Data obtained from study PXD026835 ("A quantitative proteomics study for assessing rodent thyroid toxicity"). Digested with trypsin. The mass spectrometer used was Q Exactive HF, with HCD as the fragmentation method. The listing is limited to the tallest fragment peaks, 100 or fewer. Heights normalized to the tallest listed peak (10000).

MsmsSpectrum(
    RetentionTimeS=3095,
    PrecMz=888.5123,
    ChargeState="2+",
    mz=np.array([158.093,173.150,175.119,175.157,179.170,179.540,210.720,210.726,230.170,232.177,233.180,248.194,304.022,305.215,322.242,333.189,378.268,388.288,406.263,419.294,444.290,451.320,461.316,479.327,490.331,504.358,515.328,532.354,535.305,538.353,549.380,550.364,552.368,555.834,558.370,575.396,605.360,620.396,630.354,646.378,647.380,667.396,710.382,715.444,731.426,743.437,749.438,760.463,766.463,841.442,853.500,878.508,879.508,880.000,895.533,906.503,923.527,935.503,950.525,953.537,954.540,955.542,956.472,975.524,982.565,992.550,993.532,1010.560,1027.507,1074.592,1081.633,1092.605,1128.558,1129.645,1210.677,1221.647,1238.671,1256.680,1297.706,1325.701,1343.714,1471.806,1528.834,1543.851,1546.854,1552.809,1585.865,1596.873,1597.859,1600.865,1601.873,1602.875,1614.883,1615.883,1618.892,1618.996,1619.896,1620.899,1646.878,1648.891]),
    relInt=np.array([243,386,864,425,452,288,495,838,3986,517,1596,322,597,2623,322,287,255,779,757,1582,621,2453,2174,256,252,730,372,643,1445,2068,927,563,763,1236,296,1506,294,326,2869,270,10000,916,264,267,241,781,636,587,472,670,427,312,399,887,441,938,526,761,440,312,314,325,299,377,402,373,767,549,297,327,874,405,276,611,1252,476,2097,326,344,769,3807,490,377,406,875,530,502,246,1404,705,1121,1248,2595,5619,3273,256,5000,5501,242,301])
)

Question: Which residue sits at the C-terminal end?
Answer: K (lysine).

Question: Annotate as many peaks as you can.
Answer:
y_1 +K[TMTpro] 451.320
y_2 +S 538.353
y_3 +E 667.396
y_4 +V 766.463
y_5 +S 853.500
y_7 +LY 1129.645
b_1 +[TMTpro]-R 461.316
b_2 +A 532.354
b_3 +D 647.380
b_4 +L 760.463
b_5 +Y 923.527
b_6 +S 1010.560
b_8 +VE 1238.671
b_9 +S 1325.701
y_4-NH3 749.438
y_9-H2O 1297.706
b_2-NH3 515.328
b_3-NH3 630.354
b_4-NH3 743.437
b_5-NH3 906.503
b_6-H2O 992.550
b_6-NH3 993.532
b_7-NH3 1092.605
b_8-NH3 1221.647
a_2 504.358
a_5 895.533
a_6 982.565
a_8 1210.677
p-H2O++ 879.508
p-NH3++ 880.000
tag ion 305.215

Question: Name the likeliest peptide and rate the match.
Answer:
1) [TMTpro]-RADLYSVESK[TMTpro] (99%)
Likely co-fragmented peptide: [TMTpro]-TELTADC[Carbamidomethyl]ETK[TMTpro] [z=2] - b_2 535.305, y_2 552.368, y_4 841.442, b_6 935.503, y_5 956.472, y_6 1027.507, y_7 1128.558